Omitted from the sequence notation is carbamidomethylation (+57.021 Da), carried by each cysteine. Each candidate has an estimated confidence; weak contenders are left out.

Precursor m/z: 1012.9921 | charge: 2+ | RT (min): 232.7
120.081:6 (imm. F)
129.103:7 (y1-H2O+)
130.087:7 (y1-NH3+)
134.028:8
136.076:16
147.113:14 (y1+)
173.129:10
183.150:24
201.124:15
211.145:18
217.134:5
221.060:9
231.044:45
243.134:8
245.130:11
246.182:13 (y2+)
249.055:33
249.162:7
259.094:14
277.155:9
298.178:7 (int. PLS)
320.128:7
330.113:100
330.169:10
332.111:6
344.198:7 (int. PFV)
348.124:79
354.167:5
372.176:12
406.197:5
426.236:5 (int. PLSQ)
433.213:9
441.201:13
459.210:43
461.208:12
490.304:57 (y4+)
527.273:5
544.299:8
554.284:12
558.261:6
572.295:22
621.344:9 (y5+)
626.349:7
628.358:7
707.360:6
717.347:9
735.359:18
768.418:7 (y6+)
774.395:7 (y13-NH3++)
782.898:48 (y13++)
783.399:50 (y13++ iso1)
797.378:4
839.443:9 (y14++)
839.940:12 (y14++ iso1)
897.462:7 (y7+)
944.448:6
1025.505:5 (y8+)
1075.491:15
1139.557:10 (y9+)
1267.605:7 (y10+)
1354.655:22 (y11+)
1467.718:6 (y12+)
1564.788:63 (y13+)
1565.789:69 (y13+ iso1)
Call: CSVLPLSQNQEFMPFVK picked at isotope +1 (90%)
Modifications: only the fixed ones
Molecular formula: C91H142N22O26S2
Theoretical neutral mass: 2022.9907 Da
Protein match: Glycine--tRNA ligase (GARS1, P41250)
Neutral mass: 2023.970 Da (M+1 peak)

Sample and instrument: The sample derives from Homo sapiens. Sample conditions: material: cells; extract: HLA class I bound peptides (immunoprecipitation); fraction: SCX fraction 1. Precursors were fragmented using HCD.